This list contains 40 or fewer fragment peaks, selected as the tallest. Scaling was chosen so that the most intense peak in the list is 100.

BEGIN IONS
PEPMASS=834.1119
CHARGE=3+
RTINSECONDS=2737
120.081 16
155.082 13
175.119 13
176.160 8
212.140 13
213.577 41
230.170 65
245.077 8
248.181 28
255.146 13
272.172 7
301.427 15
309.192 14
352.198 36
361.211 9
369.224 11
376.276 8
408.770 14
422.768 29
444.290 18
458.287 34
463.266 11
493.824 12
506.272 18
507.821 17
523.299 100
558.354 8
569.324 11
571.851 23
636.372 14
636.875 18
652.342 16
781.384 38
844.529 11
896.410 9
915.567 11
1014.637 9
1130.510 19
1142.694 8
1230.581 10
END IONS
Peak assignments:
mz,ion
175.119,y1 +R
272.172,y2 +P
369.224,y3 +P
523.299,y5 +PG
652.342,y6 +E
781.384,y7 +E
896.410,y8 +D
1130.510,y10 +SF
844.529,b3 +[+229.1629]-K[+229.1629]QE
422.768,b3++
915.567,b4 +A
458.287,b4++
1014.637,b5 +V
507.821,b5++
1142.694,b6 +Q
571.851,b6++
636.372,b7++ +E
255.146,y2-NH3
352.198,y3-NH3
506.272,y5-NH3
155.082,internal PG
245.077,internal DE
120.081,imm. F
230.170,tag ion
636.875,b7++ iso1
Possible identities:
1. [+229.1629]-K[+229.1629]QEAVQEVSFDEEPGPPR (prob. 99%)
Molecular formula: C104[13C]8H176N26[15N]2O36; Intensity explained: 72%; Cleavages seen: 13 of 17; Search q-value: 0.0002; Protein's organism: Mus musculus; Precursor neutral mass: 2499.314 Da; Order taken from the database: K1-E3, S9-F10, P14-G15

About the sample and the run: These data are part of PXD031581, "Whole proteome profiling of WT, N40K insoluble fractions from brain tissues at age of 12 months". Derived from Mus musculus. Recorded for this sample: run type: fraction series; material: hippocampus; time: 12 months of age; extract: RIPA-insoluble fraction (8 M urea, 2% SDS); tmt mix: wild type and N40K transgenic; fraction: 33. Proteins were proteolysed with trypsin. The measurements used Q Exactive HF as the mass spectrometer and HCD for fragmentation.